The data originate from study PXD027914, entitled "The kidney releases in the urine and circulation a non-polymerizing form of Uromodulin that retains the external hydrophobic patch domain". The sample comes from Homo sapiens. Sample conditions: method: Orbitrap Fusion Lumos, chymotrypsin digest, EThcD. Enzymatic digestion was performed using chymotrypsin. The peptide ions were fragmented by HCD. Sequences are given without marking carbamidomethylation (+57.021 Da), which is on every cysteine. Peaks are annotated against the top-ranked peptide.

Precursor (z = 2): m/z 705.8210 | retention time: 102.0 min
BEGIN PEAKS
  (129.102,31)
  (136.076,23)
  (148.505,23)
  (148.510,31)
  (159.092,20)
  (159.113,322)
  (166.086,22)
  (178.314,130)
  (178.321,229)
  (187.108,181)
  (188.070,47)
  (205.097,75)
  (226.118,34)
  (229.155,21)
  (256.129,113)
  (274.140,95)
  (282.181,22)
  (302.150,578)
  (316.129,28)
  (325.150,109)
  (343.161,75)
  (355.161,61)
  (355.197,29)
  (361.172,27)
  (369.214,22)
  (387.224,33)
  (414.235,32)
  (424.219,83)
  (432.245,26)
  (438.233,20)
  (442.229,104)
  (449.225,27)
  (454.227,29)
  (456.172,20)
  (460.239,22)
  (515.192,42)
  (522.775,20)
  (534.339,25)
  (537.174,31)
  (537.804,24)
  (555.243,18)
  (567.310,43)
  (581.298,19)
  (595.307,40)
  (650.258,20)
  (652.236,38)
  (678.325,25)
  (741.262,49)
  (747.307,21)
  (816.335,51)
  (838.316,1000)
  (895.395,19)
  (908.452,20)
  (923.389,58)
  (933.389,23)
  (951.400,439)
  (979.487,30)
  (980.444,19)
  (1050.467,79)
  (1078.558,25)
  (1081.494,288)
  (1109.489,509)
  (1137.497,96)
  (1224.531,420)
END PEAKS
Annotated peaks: y1 +W 205.097; y2 +P 302.150; y6 741.262; y7 +P 838.316; y8 +L 951.400; y9 +V 1050.467; y10 +S 1137.497; y11 +S 1224.531; b2 +SV 187.108; b3 +S 274.140; b4 +S 361.172; b5 +V 460.239; b11 1109.489; y8-H2O 933.389; b3-H2O 256.129; b4-H2O 343.161; b5-H2O 442.229; a2 159.113; a5 432.245; a11 1081.494; internal-SSVL 387.224; internal-PGCAE[+21.9819] 537.174; immonium W 159.092
Candidate peptides: {"SVSSVLPGCAEPW plus a sodium ion in place of a proton (+21.982 Da), site not determined": "fairly high, 90%"}
Source protein: Immunoglobulin heavy constant alpha 1 (IGHA1, P01876) | Protein positions: 184-196